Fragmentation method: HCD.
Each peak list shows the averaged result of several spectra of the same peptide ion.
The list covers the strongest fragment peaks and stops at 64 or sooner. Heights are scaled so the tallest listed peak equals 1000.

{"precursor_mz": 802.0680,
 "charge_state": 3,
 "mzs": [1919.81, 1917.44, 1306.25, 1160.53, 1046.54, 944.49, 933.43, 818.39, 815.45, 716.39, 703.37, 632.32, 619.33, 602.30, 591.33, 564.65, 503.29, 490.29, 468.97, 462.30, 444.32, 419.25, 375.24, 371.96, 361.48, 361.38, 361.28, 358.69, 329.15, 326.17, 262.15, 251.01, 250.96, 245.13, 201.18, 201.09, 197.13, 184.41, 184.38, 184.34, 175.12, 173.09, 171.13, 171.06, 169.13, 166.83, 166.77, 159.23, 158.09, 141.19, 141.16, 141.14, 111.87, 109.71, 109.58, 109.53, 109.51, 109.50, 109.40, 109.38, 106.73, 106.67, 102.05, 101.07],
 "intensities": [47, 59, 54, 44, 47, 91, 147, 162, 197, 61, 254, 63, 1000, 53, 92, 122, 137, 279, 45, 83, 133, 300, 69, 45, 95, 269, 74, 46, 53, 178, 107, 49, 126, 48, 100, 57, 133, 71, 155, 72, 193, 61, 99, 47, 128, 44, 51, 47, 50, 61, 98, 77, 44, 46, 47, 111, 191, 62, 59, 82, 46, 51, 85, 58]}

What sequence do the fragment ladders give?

With m/z 802.0680 and charge 3+, the precursor has a neutral mass of 2403.182 Da.

y series, reading in from the C-terminus, initial value water plus a proton (19.018):
y1 175.12: +156.10 = R
y2 262.15: +87.03 = S
y3 375.24: +113.09 = L/I
y4 503.29: +128.05 = Q
y6 703.37: +200.08 = a gap consistent with A + E, or C + P
y7 818.39: +115.02 = D
y8 933.43: +115.04 = D
Step from the last y ion to MH+: 1470.76 = a gap, left open

b ladder (N-terminus first), start = proton (1.007):
b1 419.25: +418.24 = N with the terminal +304.21
b2 490.29: +71.04 = A
b3 619.33: +129.04 = E
b4 716.39: +97.06 = P
b5 815.45: +99.06 = V
b6 944.49: +129.04 = E

The complement of y 933.43 lies 527.28 from b 944.49: a gap, left open

Combined: (+304.21)-NAEPVE[gap 527.28]DD[gap 200.08]QLSR. These steps give only the mass of each gap. Leu and Ile weigh the same, so both are written L.

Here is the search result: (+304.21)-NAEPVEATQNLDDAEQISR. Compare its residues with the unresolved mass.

527.28 Da is ATQNL, whose residues add up to 527.270.
200.08 Da is AE, whose residues add up to 200.080.
Peptide mass: 2403.182 Da (calculated).

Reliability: almost certain
Fragment ions: 101.07 -> imm Q, 102.05 -> imm E, 158.09 -> y1-NH3, 169.13 -> int. PV-CO, 173.09 -> int. AT, 175.12 -> y1, 197.13 -> int. PV, 201.09 -> int. AE, 245.13 -> y2-NH3, 262.15 -> y2, 326.17 -> int. EPV, 329.15 -> int. AEQ, 375.24 -> y3, 419.25 -> b1, 462.30 -> a2, 490.29 -> b2, 503.29 -> y4, 591.33 -> a3, 602.30 -> b3-NH3, 619.33 -> b3, 703.37 -> y6, 716.39 -> b4, 815.45 -> b5, 818.39 -> y7, 933.43 -> y8, 944.49 -> b6, 1160.53 -> y10